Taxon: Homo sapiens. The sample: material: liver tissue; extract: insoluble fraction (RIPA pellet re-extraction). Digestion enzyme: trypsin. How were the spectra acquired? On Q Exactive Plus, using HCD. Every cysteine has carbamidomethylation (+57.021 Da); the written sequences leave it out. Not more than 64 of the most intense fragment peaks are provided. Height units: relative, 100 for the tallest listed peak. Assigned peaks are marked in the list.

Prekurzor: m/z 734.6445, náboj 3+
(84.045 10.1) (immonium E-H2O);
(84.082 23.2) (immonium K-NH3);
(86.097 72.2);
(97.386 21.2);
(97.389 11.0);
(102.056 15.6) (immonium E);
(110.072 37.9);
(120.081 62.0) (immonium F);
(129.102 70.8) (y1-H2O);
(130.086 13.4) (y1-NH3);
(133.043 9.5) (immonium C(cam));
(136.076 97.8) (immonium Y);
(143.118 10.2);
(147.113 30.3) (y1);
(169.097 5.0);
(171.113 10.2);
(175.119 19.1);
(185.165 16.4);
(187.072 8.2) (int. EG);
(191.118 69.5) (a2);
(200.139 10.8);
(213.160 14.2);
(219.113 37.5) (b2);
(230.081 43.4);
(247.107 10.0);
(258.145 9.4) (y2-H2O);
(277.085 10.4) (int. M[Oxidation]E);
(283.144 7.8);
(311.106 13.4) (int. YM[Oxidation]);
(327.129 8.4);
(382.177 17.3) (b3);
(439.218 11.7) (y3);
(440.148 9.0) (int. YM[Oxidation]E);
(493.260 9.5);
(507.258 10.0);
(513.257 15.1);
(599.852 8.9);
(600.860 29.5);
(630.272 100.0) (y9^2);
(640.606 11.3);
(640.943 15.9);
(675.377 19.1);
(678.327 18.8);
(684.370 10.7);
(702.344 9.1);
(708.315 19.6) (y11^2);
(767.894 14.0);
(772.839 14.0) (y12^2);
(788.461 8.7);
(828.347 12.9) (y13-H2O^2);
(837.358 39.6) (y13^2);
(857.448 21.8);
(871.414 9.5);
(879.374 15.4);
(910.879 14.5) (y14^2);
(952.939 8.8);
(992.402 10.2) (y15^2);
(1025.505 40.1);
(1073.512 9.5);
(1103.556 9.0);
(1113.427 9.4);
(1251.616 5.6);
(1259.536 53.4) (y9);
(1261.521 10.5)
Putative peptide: AFYM[Oxidation]EEGVPYCERDYEK
Confidence: 99%
Mass error: +1.6 ppm | Intensity explained: 56% | Backbone bonds with an ion: 8 of 16 | Protein: PDZ and LIM domain protein 7 (PDLIM7, Q9NR12) | Taxon: Homo sapiens | Observed mass: 2200.912 Da | Residues whose order the peaks leave open: A1-F2, G7-V8, P9-D14, Y15-E16